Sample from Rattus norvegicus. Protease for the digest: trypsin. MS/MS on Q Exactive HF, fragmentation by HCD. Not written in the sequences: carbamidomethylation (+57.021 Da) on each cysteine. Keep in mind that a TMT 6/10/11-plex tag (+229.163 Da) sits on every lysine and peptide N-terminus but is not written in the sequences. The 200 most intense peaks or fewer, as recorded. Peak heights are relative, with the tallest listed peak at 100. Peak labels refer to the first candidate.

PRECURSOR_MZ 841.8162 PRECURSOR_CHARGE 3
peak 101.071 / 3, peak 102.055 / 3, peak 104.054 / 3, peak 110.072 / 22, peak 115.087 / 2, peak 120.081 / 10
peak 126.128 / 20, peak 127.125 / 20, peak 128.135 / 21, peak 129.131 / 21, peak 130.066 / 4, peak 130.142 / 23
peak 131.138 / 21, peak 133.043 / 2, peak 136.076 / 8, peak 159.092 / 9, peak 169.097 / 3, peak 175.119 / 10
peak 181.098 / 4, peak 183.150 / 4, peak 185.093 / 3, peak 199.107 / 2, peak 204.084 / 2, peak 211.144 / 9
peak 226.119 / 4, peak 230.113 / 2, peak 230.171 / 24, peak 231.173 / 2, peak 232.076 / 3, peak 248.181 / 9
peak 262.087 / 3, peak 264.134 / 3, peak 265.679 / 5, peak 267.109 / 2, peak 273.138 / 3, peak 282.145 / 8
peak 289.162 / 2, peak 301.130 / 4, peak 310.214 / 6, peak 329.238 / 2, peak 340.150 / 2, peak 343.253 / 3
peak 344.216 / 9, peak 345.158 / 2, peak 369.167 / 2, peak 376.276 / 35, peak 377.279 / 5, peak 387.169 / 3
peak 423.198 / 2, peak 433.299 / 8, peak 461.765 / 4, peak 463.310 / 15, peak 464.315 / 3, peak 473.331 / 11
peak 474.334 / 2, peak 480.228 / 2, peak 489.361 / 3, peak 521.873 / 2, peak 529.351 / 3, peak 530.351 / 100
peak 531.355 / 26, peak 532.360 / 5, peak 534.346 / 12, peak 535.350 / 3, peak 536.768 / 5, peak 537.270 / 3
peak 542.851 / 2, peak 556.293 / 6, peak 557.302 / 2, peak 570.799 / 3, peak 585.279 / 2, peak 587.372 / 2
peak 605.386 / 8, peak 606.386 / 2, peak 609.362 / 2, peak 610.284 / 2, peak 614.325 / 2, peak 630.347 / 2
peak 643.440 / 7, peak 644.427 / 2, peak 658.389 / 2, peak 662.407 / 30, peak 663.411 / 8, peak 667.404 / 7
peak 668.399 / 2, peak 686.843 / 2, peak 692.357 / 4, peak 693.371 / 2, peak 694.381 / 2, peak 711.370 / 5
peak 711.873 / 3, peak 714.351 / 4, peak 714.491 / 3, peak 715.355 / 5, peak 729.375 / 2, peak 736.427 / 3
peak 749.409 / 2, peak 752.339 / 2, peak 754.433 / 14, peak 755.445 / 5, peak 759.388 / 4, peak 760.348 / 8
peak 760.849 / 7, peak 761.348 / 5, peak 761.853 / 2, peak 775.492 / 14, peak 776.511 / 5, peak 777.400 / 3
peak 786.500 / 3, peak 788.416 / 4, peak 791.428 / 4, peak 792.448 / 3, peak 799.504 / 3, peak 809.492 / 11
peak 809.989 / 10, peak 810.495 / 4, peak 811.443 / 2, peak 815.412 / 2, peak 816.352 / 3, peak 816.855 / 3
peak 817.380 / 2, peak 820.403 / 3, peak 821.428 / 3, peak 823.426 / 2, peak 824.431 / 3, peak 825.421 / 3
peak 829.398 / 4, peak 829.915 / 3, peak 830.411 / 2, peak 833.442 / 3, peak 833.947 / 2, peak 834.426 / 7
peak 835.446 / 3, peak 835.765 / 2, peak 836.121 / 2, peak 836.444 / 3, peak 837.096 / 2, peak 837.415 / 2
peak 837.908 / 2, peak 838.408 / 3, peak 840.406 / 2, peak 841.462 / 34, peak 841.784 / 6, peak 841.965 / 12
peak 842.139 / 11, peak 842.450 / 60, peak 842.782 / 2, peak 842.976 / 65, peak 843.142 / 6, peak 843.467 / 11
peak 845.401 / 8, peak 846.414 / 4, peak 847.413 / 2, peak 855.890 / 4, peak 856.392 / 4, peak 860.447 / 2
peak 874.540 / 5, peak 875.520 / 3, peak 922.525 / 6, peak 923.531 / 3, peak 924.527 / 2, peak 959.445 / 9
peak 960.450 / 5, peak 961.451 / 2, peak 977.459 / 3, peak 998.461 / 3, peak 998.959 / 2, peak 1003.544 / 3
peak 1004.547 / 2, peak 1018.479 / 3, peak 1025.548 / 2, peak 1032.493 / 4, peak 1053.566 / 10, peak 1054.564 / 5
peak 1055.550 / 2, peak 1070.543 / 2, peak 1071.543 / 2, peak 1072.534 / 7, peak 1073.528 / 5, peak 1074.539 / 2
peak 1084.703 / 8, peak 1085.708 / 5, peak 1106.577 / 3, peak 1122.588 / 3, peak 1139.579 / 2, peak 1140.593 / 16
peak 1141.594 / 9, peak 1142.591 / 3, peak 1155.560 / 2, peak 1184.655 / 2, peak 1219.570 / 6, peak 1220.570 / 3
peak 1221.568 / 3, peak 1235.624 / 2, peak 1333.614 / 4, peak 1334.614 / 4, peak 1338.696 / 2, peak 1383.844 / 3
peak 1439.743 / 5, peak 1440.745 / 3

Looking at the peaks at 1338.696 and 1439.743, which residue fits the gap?
The two peaks differ by 101.047; this matches threonine (T), residue mass 101.048.

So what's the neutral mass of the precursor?
2522.427 Da, from (m/z − 1.00728) × 3.

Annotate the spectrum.
* 376.276 = y1 +K
* 463.310 = y2 +S
* 534.346 = y3 +A
* 605.386 = y4 +A
* 662.407 = y5 +G
* 775.492 = y6 +L
* 1084.703 = y9 +PLV
* 542.851 = y9 2+
* 1383.844 = y12 +PTT
* 667.404 = b5
* 754.433 = b6 +S
* 922.525 = b8 +PA
* 1053.566 = b9 +M
* 1140.593 = b10 +S
* 1338.696 = b12 +PT
* 1439.743 = b13 +T
* 587.372 = y4-H2O
* 792.448 = y14-H2O 2+
* 736.427 = b6-H2O
* 1122.588 = b10-H2O
* 230.113 = internal AAS
* 264.134 = internal PPS-H2O
* 282.145 = internal PPS
* 310.214 = internal PLV
* 387.169 = internal SPAM
* 609.362 = internal PTTPLV
* 104.054 = immonium M
* 230.171 = cleaved tag
* 126.128 = reporter
* 127.125 = reporter
* 128.135 = reporter
* 129.131 = reporter
* 130.142 = reporter
* 131.138 = reporter
* 231.173 = cleaved tag M+1
* 377.279 = y1 M+1
* 464.315 = y2 M+1
* 535.350 = y3 M+1
* 606.386 = y4 M+1
* 663.411 = y5 M+1
* 923.531 = b8 M+1
* 924.527 = b8 M+2
* 1054.564 = b9 M+1
* 1085.708 = y9 M+1
* 1141.594 = b10 M+1
* 1142.591 = b10 M+2
* 1440.745 = b13 M+1

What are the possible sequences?
GPPSVSPAMSPTTPLVLGAASK
Probability correct: 99%
Other possibilities: none close

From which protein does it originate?
AMP deaminase 3 (Ampd3, O09178), residues 97 to 118.

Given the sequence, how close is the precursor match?
We calculate m/z 841.8134, so the error is +3.3 ppm.

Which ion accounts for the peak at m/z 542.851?
The peak at m/z 542.851 is y9 2+: the last 9 residues (PLVLGAASK), charge 2+.